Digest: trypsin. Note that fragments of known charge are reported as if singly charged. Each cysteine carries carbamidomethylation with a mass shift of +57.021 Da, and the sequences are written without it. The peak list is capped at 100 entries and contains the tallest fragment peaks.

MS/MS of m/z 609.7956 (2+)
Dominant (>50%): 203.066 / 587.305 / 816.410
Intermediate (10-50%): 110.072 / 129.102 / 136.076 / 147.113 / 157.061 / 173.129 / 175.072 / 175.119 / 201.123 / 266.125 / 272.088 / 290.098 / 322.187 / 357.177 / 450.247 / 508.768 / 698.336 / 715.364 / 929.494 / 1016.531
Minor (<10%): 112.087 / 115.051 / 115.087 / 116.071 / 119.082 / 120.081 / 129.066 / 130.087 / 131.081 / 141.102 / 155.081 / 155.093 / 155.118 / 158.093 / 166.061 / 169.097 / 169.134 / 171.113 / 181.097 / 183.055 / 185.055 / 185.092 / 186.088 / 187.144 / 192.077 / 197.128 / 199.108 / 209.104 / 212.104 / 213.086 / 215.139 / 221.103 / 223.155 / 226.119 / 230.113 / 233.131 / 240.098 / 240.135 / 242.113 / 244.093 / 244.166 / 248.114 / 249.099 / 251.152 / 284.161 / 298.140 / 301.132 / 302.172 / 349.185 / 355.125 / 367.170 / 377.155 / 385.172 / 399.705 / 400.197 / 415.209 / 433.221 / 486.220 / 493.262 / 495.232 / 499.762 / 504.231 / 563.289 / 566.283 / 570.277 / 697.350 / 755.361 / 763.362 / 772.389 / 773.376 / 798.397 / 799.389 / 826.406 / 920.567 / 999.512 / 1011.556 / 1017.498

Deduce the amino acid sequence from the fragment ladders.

The precursor sits at m/z 609.7956 with charge 2+, so the neutral mass is 1217.577 Da.

The y series goes from the C-terminus, and its starting value is water plus a proton (19.018):
y1 175.119: +156.101 = R
y2 322.187: +147.068 = F
y3 450.247: +128.060 = Q
y4 587.305: +137.058 = H
y5 715.364: +128.059 = Q
y6 816.410: +101.046 = T
y7 929.494: +113.084 = L/I
y8 1016.531: +87.037 = S
From the last y ion to the whole peptide (MH+): 202.05 = maybe D + S; order not shown

b series, read from the N-terminus, beginning at a proton (1.007):
b2 203.066: +202.059 = maybe A + M, or D + S; order not shown
b3 290.098: +87.032 = S
b5 504.231: +214.133 = maybe L/I + T; order not shown

So far the sequence reads [202.059 Da]SLTQHQFR, with masses in place of the unread parts. Read L as L or I.

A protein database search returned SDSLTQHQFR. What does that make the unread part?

SD weighs 202.059, for the gap of 202.059.
The peptide's calculated mass is 1217.579 Da.

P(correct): 99%
Assignments: imm H 110.072, imm R-17 112.087, imm F 120.081, y1-17 158.093, int(SL-28) 173.129, a2 175.072, y1 175.119, b2-18 185.055, int(LT-28) 187.144, int(LT-18) 197.128, int(SL) 201.123, b2 203.066, int(TQ-18) 212.104, int(LT) 215.139, int(TQ) 230.113, int(QH) 266.125, b3-18 272.088, int(SLT-18) 284.161, b3 290.098, int(SLT) 302.172, y2 322.187, int(TQH) 367.170, y6-18^2 399.705, y6-17^2 400.197, y3-17 433.221, y3 450.247, b5-18 486.220, int(TQHQ) 495.232, y8-18^2 499.762, b5 504.231, y8^2 508.768, y9^2 566.283, y4-17 570.277, y4 587.305, y5-17 698.336, y5 715.364, y6-18 798.397, y6-17 799.389, y6 816.410, y7 929.494, y8 1016.531